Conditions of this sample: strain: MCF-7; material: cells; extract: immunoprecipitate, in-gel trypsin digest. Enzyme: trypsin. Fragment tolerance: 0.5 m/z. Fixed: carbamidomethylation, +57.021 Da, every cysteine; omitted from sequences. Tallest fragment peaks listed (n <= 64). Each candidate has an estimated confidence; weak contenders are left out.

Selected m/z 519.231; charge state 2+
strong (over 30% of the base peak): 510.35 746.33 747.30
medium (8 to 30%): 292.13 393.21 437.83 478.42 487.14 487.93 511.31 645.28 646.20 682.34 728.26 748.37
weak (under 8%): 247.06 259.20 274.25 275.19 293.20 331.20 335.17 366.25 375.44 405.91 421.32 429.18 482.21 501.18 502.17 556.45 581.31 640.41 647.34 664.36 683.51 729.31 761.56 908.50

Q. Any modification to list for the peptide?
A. Yes, this peptide has oxidation on M5.

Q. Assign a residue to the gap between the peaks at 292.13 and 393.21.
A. The gap comes to 101.08. The residue that fits is threonine (T), residue mass 101.05.

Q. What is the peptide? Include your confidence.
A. YKTYM[Oxidation]CR (confident, 99%)

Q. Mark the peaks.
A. 335.17 y2+ +CR, 482.21 y3+ +M[Oxidation], 645.28 y4+ +Y, 746.33 y5+ +T, 437.83 y6++ +K, 292.13 b2+ +YK, 393.21 b3+ +T, 728.26 y5-H2O+, 274.25 b2-H2O+, 275.19 b2-NH3+, 510.35 precursor-H2O++, 646.20 y4+ isotope, 747.30 y5+ isotope

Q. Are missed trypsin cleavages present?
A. The chain stayed uncut after K2, which makes 1.

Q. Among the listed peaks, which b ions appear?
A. b2 and b3.

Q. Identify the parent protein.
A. Roquin-1 (RC3H1, Q5TC82), residues 414 to 420.

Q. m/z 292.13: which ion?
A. mz=292.13; ion=b2+; description=the first 2 residues (YK), charge 1+